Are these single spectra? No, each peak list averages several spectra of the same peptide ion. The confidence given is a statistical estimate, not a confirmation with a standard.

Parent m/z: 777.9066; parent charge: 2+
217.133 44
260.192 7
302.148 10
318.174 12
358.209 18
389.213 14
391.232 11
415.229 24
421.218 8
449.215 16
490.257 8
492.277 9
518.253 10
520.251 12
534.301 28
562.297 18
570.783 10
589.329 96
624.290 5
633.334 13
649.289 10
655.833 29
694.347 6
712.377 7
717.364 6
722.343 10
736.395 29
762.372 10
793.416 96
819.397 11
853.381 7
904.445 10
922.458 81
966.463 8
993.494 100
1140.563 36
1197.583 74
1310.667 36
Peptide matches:
- MILGFAEGFPTMLK - confident, 99%
Modifications: none; Chemical formula: C73H115N15O18S2; Monoisotopic mass: 1553.7986 Da; Explained intensity: 90%; Backbone bonds with an ion: 12 of 13; Order taken from the database: L13-K14
Assignments: 217.13 a2 | 260.19 y2 | 302.15 internal GFP | 318.17 internal LGF | 358.21 b3 | 389.21 internal LGFA | 391.23 y3 | 415.23 b4 | 492.28 y4 | 534.30 a5 | 562.30 b5 | 570.78 y10^2 | 589.33 y5 | 633.33 b6 | 655.83 y12^2 | 712.38 y13^2 | 736.40 y6 | 762.37 b7 | 793.42 y7 | 819.40 b8 | 904.45 y8-H2O | 922.46 y8 | 966.46 b9 | 993.49 y9 | 1140.56 y10 | 1197.58 y11 | 1310.67 y12

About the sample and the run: This one is from Zea mays. Fragmentation by CID.